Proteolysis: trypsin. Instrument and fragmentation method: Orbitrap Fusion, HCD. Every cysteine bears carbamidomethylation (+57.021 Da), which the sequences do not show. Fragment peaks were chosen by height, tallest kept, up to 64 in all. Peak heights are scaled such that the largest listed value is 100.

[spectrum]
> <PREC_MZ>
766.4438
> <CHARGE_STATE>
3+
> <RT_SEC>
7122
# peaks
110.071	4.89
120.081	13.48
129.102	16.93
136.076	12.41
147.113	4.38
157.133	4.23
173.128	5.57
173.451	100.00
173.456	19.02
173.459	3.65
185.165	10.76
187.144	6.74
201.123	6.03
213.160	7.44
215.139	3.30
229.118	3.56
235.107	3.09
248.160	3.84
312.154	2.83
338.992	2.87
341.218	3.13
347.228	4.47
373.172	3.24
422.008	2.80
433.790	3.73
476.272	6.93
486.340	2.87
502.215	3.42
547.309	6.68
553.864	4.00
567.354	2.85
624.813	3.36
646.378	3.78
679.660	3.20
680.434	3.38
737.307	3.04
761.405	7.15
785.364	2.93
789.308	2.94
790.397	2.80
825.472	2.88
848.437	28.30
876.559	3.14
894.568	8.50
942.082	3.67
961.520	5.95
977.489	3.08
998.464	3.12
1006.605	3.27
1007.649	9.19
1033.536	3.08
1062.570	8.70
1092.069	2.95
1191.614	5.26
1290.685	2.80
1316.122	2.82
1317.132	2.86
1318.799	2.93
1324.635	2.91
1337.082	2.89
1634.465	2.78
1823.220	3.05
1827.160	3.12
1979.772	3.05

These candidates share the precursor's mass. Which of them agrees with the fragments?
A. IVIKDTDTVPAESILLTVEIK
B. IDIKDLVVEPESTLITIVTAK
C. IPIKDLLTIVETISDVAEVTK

Candidate C. Tally of matched b and y ions: 2 for A, 2 for B and 17 for C.

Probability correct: 99%
Matched peaks: 848.437 = y8, 129.102 = y1-H2O, 1007.649 = b9, 1062.570 = y10, 894.568 = b8, 761.405 = y7, 476.272 = y4, 547.309 = y5, 961.520 = y9, 1191.614 = y11, 347.228 = y3, 147.113 = y1, 553.864 = b10^2, 248.160 = y2, 646.378 = y6, 680.434 = b6, 373.172 = internal SDVA, 876.559 = b8-H2O, 1318.799 = b12-H2O, 567.354 = b5, 1290.685 = y12